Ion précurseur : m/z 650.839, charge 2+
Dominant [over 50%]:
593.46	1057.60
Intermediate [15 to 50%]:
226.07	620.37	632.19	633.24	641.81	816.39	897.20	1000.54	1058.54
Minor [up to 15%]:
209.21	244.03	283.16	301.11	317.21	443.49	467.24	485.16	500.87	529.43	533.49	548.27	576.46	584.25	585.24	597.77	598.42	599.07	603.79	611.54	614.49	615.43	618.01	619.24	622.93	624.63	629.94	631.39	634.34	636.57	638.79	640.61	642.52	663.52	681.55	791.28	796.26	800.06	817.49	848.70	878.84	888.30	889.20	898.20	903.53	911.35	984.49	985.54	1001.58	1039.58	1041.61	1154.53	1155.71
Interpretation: N[Deamidated]KGPSPVSSEGIK
How sure: confident, 99%
Not ruled out: n/a
Formula: C55H93N15O21
Cleavages seen: 9 of 12
Protein: Solute carrier family 12 member 5 (Slc12a5, Q91V14)
Location: 1040-1052
Neutral mass: 1299.663 Da
Annotated peaks: 1057.60 (y11), 593.46 (y12(2+)), 641.81 (precursor-H2O(2+)), 816.39 (y8), 1000.54 (y10), 1058.54 (y11 iso1), 620.37 (y6), 226.07 (b2-H2O), 1154.53 (b12), 984.49 (b10), 1039.58 (y11-H2O), 529.43 (y11(2+)), 817.49 (y8 iso1), 1001.58 (y10 iso1), 317.21 (y3), 903.53 (y9), 500.87 (y10(2+)), 467.24 (b5-H2O), 301.11 (b3), 485.16 (b5), 1155.71 (b12 iso1), 1041.61 (b11), 985.54 (b10 iso1), 283.16 (b3-H2O)

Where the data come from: Biological source: Mus musculus. Protein cleavage by trypsin. Fragmentation by CID; spectra measured on LTQ Orbitrap. The fragment scans are low resolution (about ±0.5 m/z).